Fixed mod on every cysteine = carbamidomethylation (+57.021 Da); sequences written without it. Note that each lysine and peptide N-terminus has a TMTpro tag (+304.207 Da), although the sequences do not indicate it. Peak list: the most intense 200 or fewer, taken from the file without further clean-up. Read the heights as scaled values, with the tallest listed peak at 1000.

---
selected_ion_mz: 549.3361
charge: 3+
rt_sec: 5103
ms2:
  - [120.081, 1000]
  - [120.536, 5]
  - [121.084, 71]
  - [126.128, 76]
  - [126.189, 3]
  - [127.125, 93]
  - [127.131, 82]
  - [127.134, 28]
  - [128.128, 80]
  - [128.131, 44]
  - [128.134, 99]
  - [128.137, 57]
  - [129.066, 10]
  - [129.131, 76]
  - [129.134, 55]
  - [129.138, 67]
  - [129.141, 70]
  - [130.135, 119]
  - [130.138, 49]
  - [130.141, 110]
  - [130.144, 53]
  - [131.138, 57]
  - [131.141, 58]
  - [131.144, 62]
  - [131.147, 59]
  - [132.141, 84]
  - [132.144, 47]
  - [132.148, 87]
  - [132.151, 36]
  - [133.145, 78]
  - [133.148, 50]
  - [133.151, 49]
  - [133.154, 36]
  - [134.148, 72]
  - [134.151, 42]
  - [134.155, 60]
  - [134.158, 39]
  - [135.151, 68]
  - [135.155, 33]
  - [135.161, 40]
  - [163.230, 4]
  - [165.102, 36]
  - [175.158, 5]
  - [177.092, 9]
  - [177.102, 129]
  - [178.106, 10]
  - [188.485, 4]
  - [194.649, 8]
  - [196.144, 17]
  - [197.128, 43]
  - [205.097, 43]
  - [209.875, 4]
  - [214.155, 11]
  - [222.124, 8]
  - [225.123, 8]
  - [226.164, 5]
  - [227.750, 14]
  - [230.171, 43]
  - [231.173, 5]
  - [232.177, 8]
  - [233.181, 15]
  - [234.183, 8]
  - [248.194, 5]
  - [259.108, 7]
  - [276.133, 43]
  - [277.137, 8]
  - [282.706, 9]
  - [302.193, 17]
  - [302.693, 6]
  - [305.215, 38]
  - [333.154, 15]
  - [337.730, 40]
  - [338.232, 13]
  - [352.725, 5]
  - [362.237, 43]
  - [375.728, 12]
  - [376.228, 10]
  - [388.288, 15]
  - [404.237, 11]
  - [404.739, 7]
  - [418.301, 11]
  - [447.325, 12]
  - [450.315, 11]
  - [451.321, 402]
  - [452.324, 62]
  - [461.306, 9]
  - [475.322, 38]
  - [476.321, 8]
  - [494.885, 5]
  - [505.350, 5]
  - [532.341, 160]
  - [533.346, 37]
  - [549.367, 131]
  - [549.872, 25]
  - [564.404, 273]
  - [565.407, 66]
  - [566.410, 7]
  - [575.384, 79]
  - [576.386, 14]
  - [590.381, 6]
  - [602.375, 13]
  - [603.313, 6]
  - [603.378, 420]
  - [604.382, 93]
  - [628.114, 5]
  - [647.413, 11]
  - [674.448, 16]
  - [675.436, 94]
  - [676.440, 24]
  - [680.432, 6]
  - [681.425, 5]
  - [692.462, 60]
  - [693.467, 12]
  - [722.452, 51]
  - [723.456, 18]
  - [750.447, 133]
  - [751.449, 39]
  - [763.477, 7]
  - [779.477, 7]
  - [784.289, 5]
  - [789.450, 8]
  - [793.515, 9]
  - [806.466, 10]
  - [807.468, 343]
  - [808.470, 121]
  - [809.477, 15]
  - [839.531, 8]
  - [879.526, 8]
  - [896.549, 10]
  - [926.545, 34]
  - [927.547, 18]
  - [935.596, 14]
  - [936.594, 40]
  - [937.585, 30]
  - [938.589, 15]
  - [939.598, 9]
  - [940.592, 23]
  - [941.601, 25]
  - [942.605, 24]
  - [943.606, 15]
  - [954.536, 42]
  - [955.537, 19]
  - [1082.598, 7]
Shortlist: {"GLGAFGFQLK": "99%"}
Mods: only the fixed ones
Formula: C66[13C]14H126N14[15N]4O18
Calculated mass: 1644.9849 Da
Mass error: +1.0 ppm
Intensity explained: 88%
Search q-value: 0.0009
Annotated peaks: imm F at 120.081; imm F isotope at 121.084; reporter at 126.128; reporter at 127.125; reporter at 127.131; reporter at 127.134; reporter at 128.128; reporter at 128.131; reporter at 128.134; reporter at 128.137; internal GA at 129.066; reporter at 129.131; reporter at 129.134; reporter at 129.138; reporter at 129.141; reporter at 130.135; reporter at 130.138; reporter at 130.141; reporter at 130.144; reporter at 131.138; reporter at 131.141; reporter at 131.144; reporter at 131.147; reporter at 132.141; reporter at 132.144; reporter at 132.148; reporter at 132.151; reporter at 133.145; reporter at 133.148; reporter at 133.151; reporter at 133.154; reporter at 134.148; reporter at 134.151; reporter at 134.155; reporter at 134.158; reporter at 135.151; reporter at 135.155; reporter at 135.161; internal FG-CO at 177.102; internal FG-CO isotope at 178.106; internal FG at 205.097; y1++ at 226.164; internal FQ at 276.133; internal FQ isotope at 277.137; y2++ at 282.706; cleaved tag at 305.215; internal GFQ at 333.154; b1 at 362.237; a2 at 447.325; y1 at 451.321; y1 isotope at 452.324; b2 at 475.322; b2 isotope at 476.321; b3 at 532.341; b3 isotope at 533.346; y2 at 564.404; y2 isotope at 565.407; y2 2nd isotope at 566.410; a4 at 575.384; a4 isotope at 576.386; b4 at 603.378; b4 isotope at 604.382; y3-H2O at 674.448; y3-NH3 at 675.436; y3-NH3 isotope at 676.440; y3 at 692.462; y3 isotope at 693.467; a5 at 722.452; a5 isotope at 723.456; b5 at 750.447; b5 isotope at 751.449; a6 at 779.477; b6 at 807.468; b6 isotope at 808.470; b6 2nd isotope at 809.477; y4 at 839.531; y5-NH3 at 879.526; y5 at 896.549; a7 at 926.545; a7 isotope at 927.547; b7 at 954.536; b7 isotope at 955.537; b8 at 1082.598

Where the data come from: Species of origin: Homo sapiens. Cell lysis in 8 M urea/EPPS, reduction (TCEP), alkylation (iodoacetamide), chloroform-methanol precipitation, Lys-C/trypsin digestion, TMTpro/TMTproD labelling with bridge channel, pooling, Sep-Pak desalting; Orbitrap Exploris 480 / Eclipse LC-MS/MS. Protease used: trypsin. The peptide ions were fragmented by HCD.